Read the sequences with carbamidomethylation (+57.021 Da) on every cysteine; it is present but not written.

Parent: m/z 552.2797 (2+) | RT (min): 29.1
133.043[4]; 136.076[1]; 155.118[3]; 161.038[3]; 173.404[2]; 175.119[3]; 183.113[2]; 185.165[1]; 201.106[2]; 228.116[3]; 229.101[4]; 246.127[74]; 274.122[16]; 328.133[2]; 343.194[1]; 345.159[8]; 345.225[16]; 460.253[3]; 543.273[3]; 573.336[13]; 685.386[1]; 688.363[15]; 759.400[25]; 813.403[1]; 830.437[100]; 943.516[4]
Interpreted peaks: 175.119 (y1); 345.225 (y3); 460.253 (y4); 573.336 (y5); 688.363 (y6); 759.400 (y7); 830.437 (y8); 943.516 (y9); 274.122 (b2); 345.159 (b3); 813.403 (y8-NH3); 133.043 (a1); 246.127 (a2); 543.273 (precursor-H2O++)
First choice: CIAADIDGIR, secure, 99%
Modified residues: only the fixed ones | Monoisotopic mass: 1102.5441 Da | Precursor error: +0.7 ppm | Share of listed intensity explained: 92% | Backbone bonds with an ion: 8 of 9 | Taxon: Ferrimicrobium acidiphilum | Measured neutral mass: 1102.545 Da

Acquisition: This one is from Ferrimicrobium acidiphilum DSM 19497. Sample conditions: strain: DSM 19497; material: cells. Enzyme used for proteolysis: trypsin. Acquired on Orbitrap Fusion with HCD.